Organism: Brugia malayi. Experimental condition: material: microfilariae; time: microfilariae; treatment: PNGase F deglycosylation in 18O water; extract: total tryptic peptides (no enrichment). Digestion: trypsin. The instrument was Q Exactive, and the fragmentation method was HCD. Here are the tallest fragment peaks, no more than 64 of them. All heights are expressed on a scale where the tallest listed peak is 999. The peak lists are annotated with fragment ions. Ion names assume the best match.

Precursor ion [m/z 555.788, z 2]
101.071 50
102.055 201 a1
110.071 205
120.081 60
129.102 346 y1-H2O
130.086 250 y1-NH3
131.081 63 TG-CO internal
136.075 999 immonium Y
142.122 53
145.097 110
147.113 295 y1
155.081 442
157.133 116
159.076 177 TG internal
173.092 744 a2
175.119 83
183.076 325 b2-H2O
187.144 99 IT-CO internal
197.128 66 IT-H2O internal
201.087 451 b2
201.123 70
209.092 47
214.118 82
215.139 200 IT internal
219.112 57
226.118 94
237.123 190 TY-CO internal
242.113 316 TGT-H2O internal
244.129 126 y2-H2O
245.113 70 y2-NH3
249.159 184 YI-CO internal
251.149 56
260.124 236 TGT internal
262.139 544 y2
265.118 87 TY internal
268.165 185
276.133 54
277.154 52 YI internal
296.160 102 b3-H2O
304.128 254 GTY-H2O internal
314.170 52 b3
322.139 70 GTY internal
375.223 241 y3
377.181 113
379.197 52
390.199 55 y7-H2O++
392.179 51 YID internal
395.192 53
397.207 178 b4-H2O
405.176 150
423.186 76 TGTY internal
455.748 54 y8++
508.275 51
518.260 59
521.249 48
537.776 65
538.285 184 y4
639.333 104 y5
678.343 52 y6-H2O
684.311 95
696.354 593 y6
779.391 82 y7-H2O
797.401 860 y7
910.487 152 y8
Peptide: EAITGTYIDK, probability 99%
Chemical formula: C49H79N11O18 | Calculated mass: 1109.5605 Da | Protein: Small ribosomal subunit protein uS17 (bma-rps-11, A0A0J9XUF9) | Position in protein: 49-58 | Species: Brugia malayi | Order not fixed by the main ion series: E1-A2